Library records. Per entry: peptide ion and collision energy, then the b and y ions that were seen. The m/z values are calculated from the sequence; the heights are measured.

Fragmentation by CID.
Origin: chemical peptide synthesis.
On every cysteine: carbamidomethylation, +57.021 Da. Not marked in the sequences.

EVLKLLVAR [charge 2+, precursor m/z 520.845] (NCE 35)
-----
pk 175.119 5 "y1"
pk 229.118 13 "b2"
pk 246.156 8 "y2"
pk 342.202 8 "b3"
pk 345.224 21 "y3"
pk 350.247 13 "y6²⁺"
pk 406.789 26 "y7²⁺"
pk 456.324 15 "y8²⁺"
pk 458.309 69 "y4"
pk 470.297 3 "b4"
pk 571.393 100 "y5"
pk 583.381 8 "b5"
pk 696.465 3 "b6"
pk 699.488 36 "y6"
pk 812.572 23 "y7"
-----

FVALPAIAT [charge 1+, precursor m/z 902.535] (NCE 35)
-----
pk 318.181 3 "b3"
pk 431.265 6 "b4"
pk 472.277 45 "y5"
pk 528.318 6 "b5"
pk 585.361 14 "y6"
pk 599.355 35 "b6"
pk 656.398 12 "y7"
pk 712.439 100 "b7"
pk 755.466 8 "y8"
pk 783.476 83 "b8"
-----

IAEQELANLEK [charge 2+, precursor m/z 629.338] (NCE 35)
-----
pk 185.128 8 "b2"
pk 276.155 13 "y2"
pk 314.171 13 "b3"
pk 389.239 23 "y3"
pk 442.230 16 "b4"
pk 472.756 5 "y8²⁺"
pk 503.282 85 "y4"
pk 537.277 43 "y9²⁺"
pk 571.272 34 "b5"
pk 572.796 15 "y10²⁺"
pk 574.320 100 "y5"
pk 684.356 29 "b6"
pk 687.404 72 "y6"
pk 755.393 32 "b7"
pk 816.446 69 "y7"
pk 869.436 11 "b8"
pk 944.505 55 "y8"
pk 982.520 16 "b9"
pk 1073.547 56 "y9"
pk 1111.563 19 "b10"
pk 1144.584 21 "y10"
-----

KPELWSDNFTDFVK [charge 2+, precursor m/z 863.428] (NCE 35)
-----
pk 355.198 8 "b3"
pk 393.250 32 "y3"
pk 468.282 19 "b4"
pk 508.277 14 "y4"
pk 609.324 16 "y5"
pk 629.791 3 "y10²⁺"
pk 654.361 41 "b5"
pk 667.307 14 "b11²⁺"
pk 741.393 22 "b6"
pk 750.854 3 "y12²⁺"
pk 756.393 14 "y6"
pk 790.375 16 "b13²⁺"
pk 799.380 68 "y13²⁺"
pk 856.420 32 "b7"
pk 870.436 46 "y7"
pk 970.463 8 "b8"
pk 985.463 24 "y8"
pk 1072.495 100 "y9"
pk 1117.531 11 "b9"
pk 1218.579 11 "b10"
pk 1258.574 95 "y10"
pk 1333.606 68 "b11"
pk 1371.658 57 "y11"
pk 1480.674 30 "b12"
pk 1500.701 54 "y12"
pk 1579.743 46 "b13"
pk 1597.753 30 "y13"
-----

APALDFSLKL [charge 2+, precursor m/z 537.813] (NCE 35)
-----
pk 169.097 7 "b2"
pk 240.134 8 "b3"
pk 260.197 9 "y2"
pk 353.218 8 "b4"
pk 373.281 2 "y3"
pk 453.768 3 "y8²⁺"
pk 460.313 6 "y4"
pk 468.245 11 "b5"
pk 472.266 5 "b9²⁺"
pk 502.295 100 "y9²⁺"
pk 607.381 16 "y5"
pk 615.314 4 "b6"
pk 702.346 3 "b7"
pk 722.408 33 "y6"
pk 815.430 28 "b8"
pk 835.492 19 "y7"
pk 906.529 31 "y8"
pk 943.525 9 "b9"
pk 1003.582 2 "y9"
-----

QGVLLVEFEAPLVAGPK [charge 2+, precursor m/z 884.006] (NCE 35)
-----
pk 285.156 4 "b3"
pk 301.187 3 "y3"
pk 372.224 7 "y4"
pk 398.240 3 "b4"
pk 471.293 3 "y5"
pk 511.324 8 "b5"
pk 584.377 1 "y6"
pk 610.392 13 "b6"
pk 681.429 52 "y7"
pk 739.435 10 "b7"
pk 752.466 51 "y8"
pk 1015.546 19 "b9"
pk 1028.578 55 "y10"
pk 1086.583 20 "b10"
pk 1157.620 100 "y11"
pk 1256.688 61 "y12"
pk 1296.720 1 "b12"
pk 1369.773 17 "y13"
pk 1395.788 4 "b13"
pk 1466.825 5 "b14"
pk 1482.857 13 "y14"
-----

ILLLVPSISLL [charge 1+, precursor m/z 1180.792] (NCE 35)
-----
pk 453.344 3 "b4"
pk 552.412 12 "b5"
pk 629.387 100 "y6"
pk 649.465 2 "b6"
pk 728.455 12 "y7"
pk 736.497 9 "b7"
pk 841.539 5 "y8"
pk 849.581 37 "b8"
pk 936.613 12 "b9"
pk 954.623 4 "y9"
pk 1049.697 20 "b10"
-----

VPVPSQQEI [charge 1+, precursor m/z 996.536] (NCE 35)
-----
pk 517.262 2 "y4"
pk 608.340 4 "b6"
pk 701.346 100 "y6"
pk 736.399 8 "b7"
pk 800.415 7 "y7"
pk 865.441 16 "b8"
pk 897.468 6 "y8"
-----

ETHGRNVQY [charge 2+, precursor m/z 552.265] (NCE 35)
-----
pk 182.081 4 "y1"
pk 310.140 12 "y2"
pk 368.156 10 "b3"
pk 397.699 14 "b7²⁺"
pk 409.208 1 "y3"
pk 425.178 2 "b4"
pk 437.220 78 "y7²⁺"
pk 461.728 100 "b8²⁺"
pk 487.744 22 "y8²⁺"
pk 523.251 3 "y4"
pk 581.279 4 "b5"
pk 679.352 4 "y5"
pk 695.322 3 "b6"
pk 736.374 27 "y6"
pk 794.390 18 "b7"
pk 873.433 5 "y7"
pk 922.449 2 "b8"
-----

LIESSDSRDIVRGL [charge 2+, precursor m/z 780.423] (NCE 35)
-----
pk 227.175 2 "b2"
pk 345.224 4 "y3"
pk 356.218 2 "b3"
pk 414.756 1 "y7²⁺"
pk 443.250 2 "b4"
pk 444.293 11 "y4"
pk 458.272 98 "y8²⁺"
pk 515.786 3 "y9²⁺"
pk 557.377 52 "y5"
pk 558.780 10 "b10²⁺"
pk 559.302 4 "y10²⁺"
pk 602.818 54 "y11²⁺"
pk 645.309 5 "b6"
pk 667.339 6 "y12²⁺"
pk 672.404 21 "y6"
pk 686.365 39 "b12²⁺"
pk 714.876 14 "b13²⁺"
pk 723.881 100 "y13²⁺"
pk 888.442 7 "b8"
pk 915.537 16 "y8"
pk 1003.469 58 "b9"
pk 1116.553 7 "b10"
pk 1117.596 2 "y10"
pk 1215.622 10 "b11"
-----

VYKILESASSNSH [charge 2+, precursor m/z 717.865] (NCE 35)
-----
pk 243.109 5 "y2"
pk 263.139 2 "b2"
pk 301.630 3 "y6²⁺"
pk 345.146 2 "y7²⁺"
pk 357.152 8 "y3"
pk 373.726 4 "b6²⁺"
pk 391.234 8 "b3"
pk 417.242 5 "b7²⁺"
pk 444.184 9 "y4"
pk 452.761 1 "b8²⁺"
pk 496.277 7 "b9²⁺"
pk 504.318 34 "b4"
pk 531.216 23 "y5"
pk 539.793 3 "b10²⁺"
pk 586.799 27 "y11²⁺"
pk 596.814 9 "b11²⁺"
pk 602.253 52 "y6"
pk 617.402 38 "b5"
pk 640.330 4 "b12²⁺"
pk 668.331 12 "y12²⁺"
pk 689.285 100 "y7"
pk 746.445 23 "b6"
pk 818.328 51 "y8"
pk 833.477 10 "b7"
pk 904.514 19 "b8"
pk 931.412 59 "y9"
pk 991.546 12 "b9"
pk 1044.496 35 "y10"
pk 1078.578 3 "b10"
pk 1172.591 3 "y11"
pk 1192.621 9 "b11"
pk 1279.653 25 "b12"
-----

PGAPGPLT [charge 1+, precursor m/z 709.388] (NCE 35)
-----
pk 330.202 5 "y3"
pk 380.193 4 "b5"
pk 387.224 2 "y4"
pk 484.277 100 "y5"
pk 555.314 9 "y6"
pk 590.330 27 "b7"
-----

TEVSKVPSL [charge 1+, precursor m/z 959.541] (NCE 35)
-----
pk 330.166 2 "b3"
pk 417.198 3 "b4"
pk 545.293 19 "b5"
pk 630.382 1 "y6"
pk 644.361 100 "b6"
pk 729.451 1 "y7"
pk 741.414 2 "b7"
pk 828.446 2 "b8"
-----